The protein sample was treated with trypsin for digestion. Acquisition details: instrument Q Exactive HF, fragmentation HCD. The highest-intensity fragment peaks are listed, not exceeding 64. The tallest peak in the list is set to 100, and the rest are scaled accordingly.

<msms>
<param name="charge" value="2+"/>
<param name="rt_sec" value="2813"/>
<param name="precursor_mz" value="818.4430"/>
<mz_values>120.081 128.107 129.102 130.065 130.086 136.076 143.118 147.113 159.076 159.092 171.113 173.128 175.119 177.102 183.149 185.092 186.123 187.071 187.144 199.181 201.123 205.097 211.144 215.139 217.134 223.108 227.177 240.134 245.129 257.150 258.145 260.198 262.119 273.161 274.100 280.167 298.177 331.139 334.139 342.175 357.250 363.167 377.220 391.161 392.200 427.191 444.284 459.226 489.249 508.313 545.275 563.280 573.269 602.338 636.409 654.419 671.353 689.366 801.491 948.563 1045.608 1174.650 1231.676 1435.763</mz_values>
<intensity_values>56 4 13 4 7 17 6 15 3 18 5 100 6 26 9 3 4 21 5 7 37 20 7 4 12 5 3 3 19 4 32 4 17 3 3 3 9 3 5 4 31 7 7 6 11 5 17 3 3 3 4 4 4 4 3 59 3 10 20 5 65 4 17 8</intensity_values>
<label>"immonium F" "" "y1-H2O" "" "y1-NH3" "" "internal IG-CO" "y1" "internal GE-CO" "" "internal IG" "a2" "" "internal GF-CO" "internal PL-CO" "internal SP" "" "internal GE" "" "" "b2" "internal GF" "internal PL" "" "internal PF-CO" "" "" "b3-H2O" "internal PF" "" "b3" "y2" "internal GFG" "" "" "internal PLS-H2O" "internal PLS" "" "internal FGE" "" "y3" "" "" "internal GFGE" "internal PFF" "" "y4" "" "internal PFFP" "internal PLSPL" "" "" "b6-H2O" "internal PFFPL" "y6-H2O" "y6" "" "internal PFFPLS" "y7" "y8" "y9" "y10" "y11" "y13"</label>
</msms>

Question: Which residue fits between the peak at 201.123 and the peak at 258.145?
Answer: The match is glycine (G): gap 57.022, residue mass 57.021.

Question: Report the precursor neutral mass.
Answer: Taking the proton mass 1.00728 off the m/z and then multiplying by 2 gives 1634.871 Da.

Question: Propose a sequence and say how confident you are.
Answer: SIGFGEPFFPLSPLK (prob. 99%)

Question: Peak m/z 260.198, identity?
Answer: The annotation at m/z 260.198 is y2, which stands for the last 2 residues (LK), charge 1+.